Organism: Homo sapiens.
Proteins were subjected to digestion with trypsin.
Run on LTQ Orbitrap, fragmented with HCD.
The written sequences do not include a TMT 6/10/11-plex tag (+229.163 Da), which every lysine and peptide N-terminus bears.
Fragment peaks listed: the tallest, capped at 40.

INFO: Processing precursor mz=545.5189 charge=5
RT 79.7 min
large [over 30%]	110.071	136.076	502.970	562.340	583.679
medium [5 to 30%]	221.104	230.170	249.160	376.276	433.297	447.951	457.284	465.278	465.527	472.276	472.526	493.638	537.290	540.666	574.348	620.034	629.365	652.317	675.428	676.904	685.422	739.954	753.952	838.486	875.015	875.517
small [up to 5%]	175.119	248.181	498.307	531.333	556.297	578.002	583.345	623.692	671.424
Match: DRPGKPLFHLEHYIEGK (prob. 99%)
PTMs: only the fixed ones
Calculated monoisotopic mass: 2722.5527 Da
Intensity explained: 77%
Cleavages seen: 9 of 16
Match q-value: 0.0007
Protein: Eukaryotic elongation factor 2 kinase (EEF2K, O00418)
Location: 219-235
Protein's organism: Homo sapiens
Measured neutral mass: 2722.558 Da
Order not shown by the fragments: D1-F8
Fragment matches: 376.276 is y1, 433.297 is y2, 562.340 is y3, 675.428 is y4, 838.486 is y5, 685.422 is b8^2, 457.284 is b8^3, 753.952 is b9^2, 502.970 is b9^3, 540.666 is b10^3, 875.015 is b11^2, 583.679 is b11^3, 629.365 is b12^3, 498.307 is b5-NH3^2, 676.904 is b8-NH3^2, 110.071 is imm H, 136.076 is imm Y, 230.170 is cleaved tag, 875.517 is b11^2 iso1